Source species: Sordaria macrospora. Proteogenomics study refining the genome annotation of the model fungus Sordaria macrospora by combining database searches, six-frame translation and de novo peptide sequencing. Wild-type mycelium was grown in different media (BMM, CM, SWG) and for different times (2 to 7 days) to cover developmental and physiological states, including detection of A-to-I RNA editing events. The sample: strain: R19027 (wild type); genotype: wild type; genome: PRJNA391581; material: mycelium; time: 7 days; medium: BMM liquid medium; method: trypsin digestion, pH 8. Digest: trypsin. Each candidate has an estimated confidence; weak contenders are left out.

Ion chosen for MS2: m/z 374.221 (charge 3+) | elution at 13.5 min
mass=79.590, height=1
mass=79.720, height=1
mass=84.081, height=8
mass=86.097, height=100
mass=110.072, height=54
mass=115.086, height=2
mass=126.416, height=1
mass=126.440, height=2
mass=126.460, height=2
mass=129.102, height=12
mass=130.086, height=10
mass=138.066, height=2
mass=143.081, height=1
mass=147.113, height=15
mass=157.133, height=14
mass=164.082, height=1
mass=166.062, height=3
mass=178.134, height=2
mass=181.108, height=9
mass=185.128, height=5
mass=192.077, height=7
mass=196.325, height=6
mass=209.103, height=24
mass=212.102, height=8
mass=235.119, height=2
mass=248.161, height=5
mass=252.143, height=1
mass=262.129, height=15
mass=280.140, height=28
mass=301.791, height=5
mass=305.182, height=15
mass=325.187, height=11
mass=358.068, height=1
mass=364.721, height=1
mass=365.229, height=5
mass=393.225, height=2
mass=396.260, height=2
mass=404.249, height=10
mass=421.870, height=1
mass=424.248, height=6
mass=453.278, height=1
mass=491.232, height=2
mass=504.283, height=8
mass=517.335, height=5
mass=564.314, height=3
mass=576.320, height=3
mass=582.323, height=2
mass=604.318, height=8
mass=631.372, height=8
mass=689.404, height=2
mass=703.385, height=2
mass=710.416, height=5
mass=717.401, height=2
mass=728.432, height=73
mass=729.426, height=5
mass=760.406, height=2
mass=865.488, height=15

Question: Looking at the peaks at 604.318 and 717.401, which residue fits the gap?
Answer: The difference is 113.083, which corresponds to leucine or isoleucine (L/I), residue mass 113.084.

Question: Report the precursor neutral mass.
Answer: In daltons, 1119.641, from (m/z − 1.00728) × 3.

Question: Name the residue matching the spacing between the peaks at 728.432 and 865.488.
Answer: The residue matching the gap of 137.056 is histidine (H), residue mass 137.059.

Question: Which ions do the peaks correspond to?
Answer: 84.081 is immonium K-17, 86.097 is immonium L/I, 110.072 is immonium H, 115.086 is internal AA-28, 129.102 is y1-18, 130.086 is y1-17, 143.081 is internal AA, 147.113 is y1, 157.133 is a2, 181.108 is internal AH-28, 185.128 is b2, 209.103 is internal AH, 212.102 is internal PN, 235.119 is internal HP, 248.161 is y2, 280.140 is internal AAH, 305.182 is y3, 325.187 is internal PNI, 364.721 is y7(2+), 365.229 is a4, 393.225 is b4, 404.249 is y4, 424.248 is y8-18(2+), 504.283 is y10(2+), 517.335 is y5, 582.323 is internal PNIVGT, 604.318 is b6, 631.372 is y6, 689.404 is a7, 710.416 is y7-18, 717.401 is b7, 728.432 is y7, 865.488 is y8

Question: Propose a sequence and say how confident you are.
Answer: {"LAAHPNIVGTK": 0.99}

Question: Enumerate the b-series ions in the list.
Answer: b2, b4, b6 and b7.

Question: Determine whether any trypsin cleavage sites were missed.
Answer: No, none.

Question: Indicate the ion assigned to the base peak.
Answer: It is immonium L/I at m/z 86.097: the immonium ion of leucine or isoleucine.